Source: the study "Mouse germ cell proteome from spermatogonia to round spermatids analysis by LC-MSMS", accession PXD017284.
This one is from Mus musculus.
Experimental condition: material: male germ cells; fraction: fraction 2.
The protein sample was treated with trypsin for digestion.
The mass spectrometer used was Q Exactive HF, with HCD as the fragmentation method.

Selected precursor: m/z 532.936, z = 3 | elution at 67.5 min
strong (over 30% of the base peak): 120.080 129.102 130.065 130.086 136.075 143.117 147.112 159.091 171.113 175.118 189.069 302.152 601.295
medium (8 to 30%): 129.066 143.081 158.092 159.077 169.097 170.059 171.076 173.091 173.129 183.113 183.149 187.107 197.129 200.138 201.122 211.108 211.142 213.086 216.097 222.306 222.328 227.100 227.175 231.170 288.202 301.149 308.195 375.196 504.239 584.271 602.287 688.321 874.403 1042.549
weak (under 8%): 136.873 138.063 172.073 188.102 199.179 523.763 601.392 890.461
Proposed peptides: {"NTSLPPLWSPEAER": "99%"}
Formula: C71H109N19O23
Calculated monoisotopic mass: 1595.7944 Da
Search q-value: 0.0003
Order not fixed by the main ion series: N1-T2, S3-L7, A12-E13
Labelled peaks:
175.118: y1
375.196: y3
188.102: y3^2+
504.239: y4
601.295: y5
301.149: y5^2+
688.321: y6
874.403: y7
216.097: b2
158.092: y1-NH3
584.271: y5-NH3
308.195: internal-LPP
159.091: W immonium